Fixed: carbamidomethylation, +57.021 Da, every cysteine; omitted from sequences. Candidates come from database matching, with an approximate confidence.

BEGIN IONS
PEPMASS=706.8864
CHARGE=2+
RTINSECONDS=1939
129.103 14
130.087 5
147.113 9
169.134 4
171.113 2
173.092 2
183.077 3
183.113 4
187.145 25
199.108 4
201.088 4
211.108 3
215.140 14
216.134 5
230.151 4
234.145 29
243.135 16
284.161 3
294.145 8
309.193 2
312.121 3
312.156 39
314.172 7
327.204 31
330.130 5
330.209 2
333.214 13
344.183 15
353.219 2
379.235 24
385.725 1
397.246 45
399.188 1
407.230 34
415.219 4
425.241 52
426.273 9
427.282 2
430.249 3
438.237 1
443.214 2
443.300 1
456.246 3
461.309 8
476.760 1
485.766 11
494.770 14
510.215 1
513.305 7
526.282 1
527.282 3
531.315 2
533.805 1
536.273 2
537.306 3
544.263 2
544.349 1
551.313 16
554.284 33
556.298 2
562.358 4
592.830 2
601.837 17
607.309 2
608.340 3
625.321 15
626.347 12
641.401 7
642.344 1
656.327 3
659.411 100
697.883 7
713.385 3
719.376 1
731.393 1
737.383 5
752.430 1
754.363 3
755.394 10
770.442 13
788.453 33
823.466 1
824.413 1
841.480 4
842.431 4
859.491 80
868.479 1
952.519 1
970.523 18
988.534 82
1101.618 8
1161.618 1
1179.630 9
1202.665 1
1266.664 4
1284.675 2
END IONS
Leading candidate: [Gln->pyro-Glu]-QVTIEAEPTKVSK - 0.99
Modifications: cyclisation to pyroglutamate on the N-terminus | Chemical formula: C62H105N15O22 | Calculated mass: 1411.7559 Da | Share of listed intensity explained: 90% | Cleavages seen: 11 of 12 | Protein match: Pregnancy-specific beta-1-glycoprotein 3 (PSG3, Q16557) | Taxon: Homo sapiens | Order taken from the database: Q1-V2
Interpreted peaks: 129.103: y1-H2O, 130.087: y1-NH3, 147.113: y1, 171.113: internal PT-CO, 173.092: internal EA-CO, 183.077: internal EA-H2O, 183.113: a2, 187.145: internal TI-CO, 199.108: internal PT, 201.088: internal EA, 211.108: b2, 215.140: internal TI, 216.134: y2-H2O, 230.151: internal TK, 234.145: y2, 243.135: internal IE, 284.161: a3, 294.145: b3-H2O, 309.193: internal PTK-H2O, 312.121: internal EAE-H2O, 312.156: b3, 314.172: internal IEA, 327.204: internal PTK, 330.130: internal EAE, 330.209: y6 2+, 333.214: y3, 344.183: internal TIE, 385.725: y7-H2O 2+, 397.246: a4, 399.188: internal AEPT, 407.230: b4-H2O, 415.219: internal TIEA, 425.241: b4, 426.273: internal PTKV, 430.249: y8 2+, 443.214: internal IEAE, 443.300: y4-H2O, 456.246: internal EPTK, 461.309: y4, 485.766: y9-H2O 2+, 494.770: y9 2+, 513.305: internal PTKVS, 536.273: b5-H2O, 544.349: y5-H2O, 551.313: y10 2+, 554.284: b5, 562.358: y5, 592.830: y11-H2O 2+, 601.837: y11 2+, 607.309: b6-H2O, 625.321: b6, 641.401: y6-H2O, 659.411: y6, 697.883: precursor-H2O 2+, 754.363: b7, 770.442: y7-H2O, 788.453: y7, 841.480: y8-H2O, 859.491: y8, 970.523: y9-H2O, 988.534: y9, 1101.618: y10, 1161.618: b11-H2O, 1179.630: b11, 1202.665: y11, 1266.664: b12

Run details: Biological source: Homo sapiens. MS/MS fragmentation: HCD.